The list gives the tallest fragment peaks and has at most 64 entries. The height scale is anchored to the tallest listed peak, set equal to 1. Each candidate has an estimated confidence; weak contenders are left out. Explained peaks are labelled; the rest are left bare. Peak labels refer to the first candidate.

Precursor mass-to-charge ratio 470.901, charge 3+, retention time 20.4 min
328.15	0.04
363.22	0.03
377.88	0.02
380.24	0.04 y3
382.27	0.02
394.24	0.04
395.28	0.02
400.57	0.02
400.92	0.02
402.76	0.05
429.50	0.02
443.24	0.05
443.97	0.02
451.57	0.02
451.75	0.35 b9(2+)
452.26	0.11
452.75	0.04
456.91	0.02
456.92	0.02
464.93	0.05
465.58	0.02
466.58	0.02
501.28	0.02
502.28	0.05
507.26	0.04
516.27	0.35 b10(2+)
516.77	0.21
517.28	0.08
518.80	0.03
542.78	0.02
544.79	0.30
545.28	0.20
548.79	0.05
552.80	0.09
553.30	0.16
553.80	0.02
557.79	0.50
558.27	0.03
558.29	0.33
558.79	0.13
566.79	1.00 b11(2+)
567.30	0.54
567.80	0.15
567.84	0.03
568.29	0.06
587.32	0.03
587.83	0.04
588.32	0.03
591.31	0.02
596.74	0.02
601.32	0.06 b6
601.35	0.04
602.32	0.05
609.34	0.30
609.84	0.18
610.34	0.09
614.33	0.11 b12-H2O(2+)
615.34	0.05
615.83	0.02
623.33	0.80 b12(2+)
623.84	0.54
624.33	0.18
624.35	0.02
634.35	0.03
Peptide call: RRGSSGSVDETLF
Confidence: 99%
PTMs: none | Share of listed intensity explained: 34% | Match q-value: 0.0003 | Protein's organism: Homo sapiens | Peptide ends: one end was not made by the enzyme

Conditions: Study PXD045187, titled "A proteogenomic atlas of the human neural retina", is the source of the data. Species: Homo sapiens. Sample conditions: material: neural retina; clinical group: healthy (no visual impairment). Protease: chymotrypsin. These spectra were measured on timsTOF Pro 2. MS2 resolution: low (0.5 m/z tolerance).